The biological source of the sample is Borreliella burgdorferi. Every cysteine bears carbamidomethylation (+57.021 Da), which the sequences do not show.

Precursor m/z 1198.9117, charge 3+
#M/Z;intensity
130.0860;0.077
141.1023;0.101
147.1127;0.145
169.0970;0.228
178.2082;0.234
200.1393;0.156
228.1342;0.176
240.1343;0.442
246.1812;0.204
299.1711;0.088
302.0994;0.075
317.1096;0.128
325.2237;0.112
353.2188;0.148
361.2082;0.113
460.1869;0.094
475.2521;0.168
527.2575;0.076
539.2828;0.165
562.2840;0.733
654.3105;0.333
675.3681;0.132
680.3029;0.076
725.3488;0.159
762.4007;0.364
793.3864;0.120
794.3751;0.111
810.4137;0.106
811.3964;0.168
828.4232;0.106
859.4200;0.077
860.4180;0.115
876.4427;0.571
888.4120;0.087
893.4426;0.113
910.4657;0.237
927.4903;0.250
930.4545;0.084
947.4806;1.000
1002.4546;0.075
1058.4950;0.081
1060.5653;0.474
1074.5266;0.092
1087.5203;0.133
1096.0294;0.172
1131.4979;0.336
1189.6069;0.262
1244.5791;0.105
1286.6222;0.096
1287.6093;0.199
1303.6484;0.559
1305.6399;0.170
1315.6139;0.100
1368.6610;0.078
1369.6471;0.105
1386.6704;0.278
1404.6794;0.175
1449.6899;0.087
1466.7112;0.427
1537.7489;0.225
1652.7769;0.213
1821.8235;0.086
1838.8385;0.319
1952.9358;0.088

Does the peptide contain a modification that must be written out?
Yes. The peptide carries the following: oxidation on M10.

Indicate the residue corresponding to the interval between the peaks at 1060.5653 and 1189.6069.
For a gap of 129.0416, the match is glutamate (E), with residue mass 129.0426.

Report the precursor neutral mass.
Neutral mass = 3 × (m/z − 1.00728) = 3593.713 Da.

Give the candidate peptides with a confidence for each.
NLANNSTLVM[+15.9949]SGSVPAALGEDAYNEIANSISNDVK
Chance of being right: 0.99

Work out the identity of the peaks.
y1-NH3 at 130.0860; internal PA-CO at 141.1023; y1 at 147.1127; internal PA at 169.0970; a2 at 200.1393; b2 at 228.1342; internal PAA at 240.1343; y2 at 246.1812; b3 at 299.1711; internal GED at 302.0994; internal SND at 317.1096; internal PAAL at 353.2188; y3 at 361.2082; y4 at 475.2521; b5 at 527.2575; internal PAALGE at 539.2828; y5 at 562.2840; y6 at 675.3681; y13-NH3++ at 725.3488; y7 at 762.4007; b8-H2O at 810.4137; b8-NH3 at 811.3964; b8 at 828.4232; y8-NH3 at 859.4200; y8 at 876.4427; b9-NH3 at 910.4657; b9 at 927.4903; y9-NH3 at 930.4545; y9 at 947.4806; y10 at 1060.5653; b10 at 1074.5266; y21-NH3++ at 1087.5203; y21++ at 1096.0294; y11 at 1189.6069; y12-NH3 at 1286.6222; b13-H2O at 1287.6093; y12 at 1303.6484; b14-H2O at 1386.6704; b14 at 1404.6794; y13-NH3 at 1449.6899; y13 at 1466.7112; y14 at 1537.7489; y15 at 1652.7769; y17-NH3 at 1821.8235; y17 at 1838.8385

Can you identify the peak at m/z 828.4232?
That's b8 at m/z 828.4232, in other words the first 8 residues (NLANNSTL), charge 1+.

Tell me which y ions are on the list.
y1, y2, y3, y4, y5, y6, y7, y8, y9, y10, y11, y12, y13, y14, y15, y17 and y21.

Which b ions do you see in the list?
b2, b3, b5, b8, b9, b10 and b14.